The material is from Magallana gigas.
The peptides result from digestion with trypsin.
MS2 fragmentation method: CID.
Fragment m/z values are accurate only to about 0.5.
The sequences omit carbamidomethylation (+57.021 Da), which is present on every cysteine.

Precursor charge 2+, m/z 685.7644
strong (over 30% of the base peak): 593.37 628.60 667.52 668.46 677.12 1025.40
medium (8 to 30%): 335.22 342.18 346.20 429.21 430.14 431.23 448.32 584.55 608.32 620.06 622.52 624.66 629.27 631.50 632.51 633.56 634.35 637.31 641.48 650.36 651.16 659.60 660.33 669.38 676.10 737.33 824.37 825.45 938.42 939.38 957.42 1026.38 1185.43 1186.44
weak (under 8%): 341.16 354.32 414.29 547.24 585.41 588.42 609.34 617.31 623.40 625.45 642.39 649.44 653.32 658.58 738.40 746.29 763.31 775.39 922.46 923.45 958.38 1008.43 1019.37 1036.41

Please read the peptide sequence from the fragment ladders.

A precursor at m/z 685.7644 with charge 2+ means a neutral mass of 1369.514 Da.

y-ion series, C-terminus onward, starting at 19.018 (water plus a proton):
y2 335.22: +316.20 = a mass that would fit C(+57.02) + R
y3 448.32: +113.10 = L/I
y4 608.32: +160.00 = C(+57.02)
y5 737.33: +129.01 = E
y6 824.37: +87.04 = S
y7 938.42: +114.05 = N
y8 1025.40: +86.98 = S
y9 1185.43: +160.03 = C(+57.02)
The whole peptide (MH+) lies 185.09 above the last y ion, matching a mass that would fit A + N, or G + K/Q

For the b series, read from the N-terminus and start from a proton (1.007):
b(n) 346.20: +345.19 = residues left unassigned
b(n) 547.24: +201.04 = a mass that would fit N + S
b(n) 763.31: +216.07 = a mass that would fit D + T, or E + S
b(n) 1036.41: +273.10 = a mass that would fit C(+57.02) + L/I, or S + W
End of the b ladder to MH+ - H2O: 316.10 = a mass that would fit C(+57.02) + R

Sequence with mass gaps: <185.09>CSNSECL<316.20>. Leu and Ile weigh the same, so both are written L.

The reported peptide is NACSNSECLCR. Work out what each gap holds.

The gap of 185.09 is NA, calculated 185.080.
The gap of 316.20 is C[Carbamidomethyl]R, calculated 316.132.
The peptide's calculated mass is 1369.517 Da.

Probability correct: 99%
Fragment annotation: y2 335.22; y3 448.32; y4 608.32; y5 737.33; y6 824.37; y7 938.42; y8 1025.40; y9 1185.43; y9^2 593.37; y10^2 628.60; b3 346.20; b5 547.24; b7 763.31; b9 1036.41; b6-NH3 617.31; b7-NH3 746.29; b9-NH3 1019.37; precursor-H2O^2 677.12; y4 M+1 609.34; y5 M+1 738.40; y6 M+1 825.45; y7 M+1 939.38; y8 M+1 1026.38; y9 M+1 1186.44